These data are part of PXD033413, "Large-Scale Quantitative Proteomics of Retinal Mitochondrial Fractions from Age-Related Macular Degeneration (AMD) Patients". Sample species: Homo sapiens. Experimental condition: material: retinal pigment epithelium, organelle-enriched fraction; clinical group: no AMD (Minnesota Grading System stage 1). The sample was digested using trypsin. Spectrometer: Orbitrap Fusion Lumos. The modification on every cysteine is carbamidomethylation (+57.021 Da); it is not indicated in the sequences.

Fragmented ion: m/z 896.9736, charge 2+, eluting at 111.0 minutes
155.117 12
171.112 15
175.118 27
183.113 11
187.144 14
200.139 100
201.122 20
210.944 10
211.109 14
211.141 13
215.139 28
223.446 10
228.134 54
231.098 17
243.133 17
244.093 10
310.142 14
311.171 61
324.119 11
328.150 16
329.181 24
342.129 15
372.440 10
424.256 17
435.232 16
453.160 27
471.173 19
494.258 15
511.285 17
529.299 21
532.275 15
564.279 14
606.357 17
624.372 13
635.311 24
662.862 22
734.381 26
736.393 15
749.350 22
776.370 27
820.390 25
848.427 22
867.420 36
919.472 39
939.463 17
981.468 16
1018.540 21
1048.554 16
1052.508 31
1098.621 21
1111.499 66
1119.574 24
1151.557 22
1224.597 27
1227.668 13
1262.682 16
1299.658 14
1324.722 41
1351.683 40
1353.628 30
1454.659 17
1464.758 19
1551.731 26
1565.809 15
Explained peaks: 867.420 (y(8)+), 981.468 (y(9)+ +N), 1052.508 (y(10)+ +A), 1151.557 (y(11)+ +V), 1351.683 (y(13)+ +SL), 1464.758 (y(14)+ +L), 1565.809 (y(15)+ +T), 228.134 (b(2)+ +NI), 329.181 (b(3)+ +T), 529.299 (b(5)+ +LS), 211.109 (b(2)-NH3+), 311.171 (b(3)-H2O+), 424.256 (b(4)-H2O+), 511.285 (b(5)-H2O+), 624.372 (b(6)-H2O+), 736.393 (b(14)-H2O++), 200.139 (a(2)+), 435.232 (internal PSHL), 564.279 (internal PSHLE), 635.311 (internal PSHLEA)
Proposed peptides:
* NITLSLVANPSHLEAVD - confident
Mods: none; Calculated monoisotopic mass: 1791.9367 Da; Precursor mass error: -2.2 ppm; Bonds covered: 8 of 16; Source protein: 2-oxoglutarate dehydrogenase-like, mitochondrial (OGDHL, Q9ULD0); Position in protein: 352-368; Observed mass: 1791.933 Da; Peptide ends: one end was not made by the enzyme; Order taken from the database: N1-I2, P10-D17